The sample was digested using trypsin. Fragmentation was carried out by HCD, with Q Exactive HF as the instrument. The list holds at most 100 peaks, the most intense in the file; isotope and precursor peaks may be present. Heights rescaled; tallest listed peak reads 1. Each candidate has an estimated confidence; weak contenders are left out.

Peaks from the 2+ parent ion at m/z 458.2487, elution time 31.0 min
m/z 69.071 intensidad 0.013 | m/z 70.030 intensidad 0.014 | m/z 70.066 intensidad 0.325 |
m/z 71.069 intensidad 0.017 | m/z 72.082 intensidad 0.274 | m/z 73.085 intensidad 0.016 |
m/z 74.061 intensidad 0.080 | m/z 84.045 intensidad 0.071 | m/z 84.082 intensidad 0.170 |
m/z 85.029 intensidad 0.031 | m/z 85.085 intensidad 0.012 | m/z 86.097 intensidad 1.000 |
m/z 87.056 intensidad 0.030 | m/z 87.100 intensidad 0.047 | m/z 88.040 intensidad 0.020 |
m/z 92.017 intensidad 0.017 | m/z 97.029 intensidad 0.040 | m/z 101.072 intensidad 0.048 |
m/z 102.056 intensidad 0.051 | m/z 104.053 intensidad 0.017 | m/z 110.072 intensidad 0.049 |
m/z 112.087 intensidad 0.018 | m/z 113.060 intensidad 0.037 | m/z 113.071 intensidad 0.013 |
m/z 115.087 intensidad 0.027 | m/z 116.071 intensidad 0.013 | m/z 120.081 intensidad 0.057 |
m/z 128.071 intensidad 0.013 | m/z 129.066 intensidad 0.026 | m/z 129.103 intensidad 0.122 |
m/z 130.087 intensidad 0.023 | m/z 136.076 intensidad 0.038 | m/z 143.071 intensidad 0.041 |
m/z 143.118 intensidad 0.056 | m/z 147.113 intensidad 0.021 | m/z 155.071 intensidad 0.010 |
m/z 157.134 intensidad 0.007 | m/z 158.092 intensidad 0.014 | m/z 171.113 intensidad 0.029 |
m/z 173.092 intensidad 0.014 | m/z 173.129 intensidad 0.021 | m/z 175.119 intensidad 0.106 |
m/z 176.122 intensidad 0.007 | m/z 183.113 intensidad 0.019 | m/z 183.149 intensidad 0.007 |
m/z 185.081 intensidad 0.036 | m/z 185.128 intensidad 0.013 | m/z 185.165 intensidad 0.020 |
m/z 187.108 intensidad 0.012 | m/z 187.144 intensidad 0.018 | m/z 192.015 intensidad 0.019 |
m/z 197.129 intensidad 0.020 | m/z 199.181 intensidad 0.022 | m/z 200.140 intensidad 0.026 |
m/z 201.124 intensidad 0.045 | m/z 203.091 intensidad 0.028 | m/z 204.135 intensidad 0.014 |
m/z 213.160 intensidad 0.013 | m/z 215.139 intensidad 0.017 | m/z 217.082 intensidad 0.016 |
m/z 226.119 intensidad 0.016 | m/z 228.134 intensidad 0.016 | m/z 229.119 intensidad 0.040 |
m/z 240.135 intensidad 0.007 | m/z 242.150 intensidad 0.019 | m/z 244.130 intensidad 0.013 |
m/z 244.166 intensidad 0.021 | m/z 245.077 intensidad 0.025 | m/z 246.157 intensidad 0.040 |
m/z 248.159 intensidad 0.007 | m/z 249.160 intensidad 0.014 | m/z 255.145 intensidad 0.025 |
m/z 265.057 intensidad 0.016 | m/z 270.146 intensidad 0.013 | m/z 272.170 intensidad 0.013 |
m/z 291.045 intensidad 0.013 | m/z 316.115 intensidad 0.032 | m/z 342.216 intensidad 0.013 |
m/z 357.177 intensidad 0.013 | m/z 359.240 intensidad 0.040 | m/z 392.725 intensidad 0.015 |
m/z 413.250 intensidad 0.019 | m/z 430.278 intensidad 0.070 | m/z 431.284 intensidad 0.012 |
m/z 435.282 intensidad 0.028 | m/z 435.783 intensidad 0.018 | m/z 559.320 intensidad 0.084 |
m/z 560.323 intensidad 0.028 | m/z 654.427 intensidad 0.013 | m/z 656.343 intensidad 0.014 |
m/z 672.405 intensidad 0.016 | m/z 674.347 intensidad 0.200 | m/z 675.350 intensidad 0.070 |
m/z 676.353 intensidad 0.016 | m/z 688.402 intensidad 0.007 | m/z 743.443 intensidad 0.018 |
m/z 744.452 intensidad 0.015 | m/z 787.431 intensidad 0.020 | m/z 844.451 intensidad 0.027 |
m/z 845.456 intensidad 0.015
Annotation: [(175.119, "y_1"), (246.157, "y_2"), (359.240, "y_3"), (430.278, "y_4"), (559.320, "y_5"), (674.347, "y_6"), (787.431, "y_7"), (844.451, "y_8"), (129.066, "b_2"), (242.150, "b_3"), (357.177, "b_4"), (158.092, "y_1-NH3"), (342.216, "y_3-NH3"), (413.250, "y_4-NH3"), (101.072, "a_2"), (143.118, "GL-CO internal"), (157.134, "AI-CO internal"), (171.113, "GL internal"), (185.128, "AI internal"), (201.124, "LD-CO internal"), (217.082, "DQ[+0.9840]-CO internal"), (229.119, "LD internal"), (245.077, "DQ[+0.9840] internal"), (316.115, "DQ[+0.9840]A internal"), (86.097, "L/I immonium"), (88.040, "D immonium"), (112.087, "R-NH3 immonium"), (87.100, "L/I immonium 13C"), (176.122, "y_1 13C"), (431.284, "y_4 13C"), (560.323, "y_5 13C"), (675.350, "y_6 13C"), (676.353, "y_6 13C2"), (845.456, "y_8 13C")]
Rank 1: AGLDQ[+0.9840]AIAR
Confidence in the match: very strong, 99%
Modified residues: deamidation on Q5 | Elemental formula: C38H66N12O14 | Calculated monoisotopic mass: 914.4821 Da | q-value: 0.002 | Precursor neutral mass: 914.483 Da | Residues the ladder does not order: none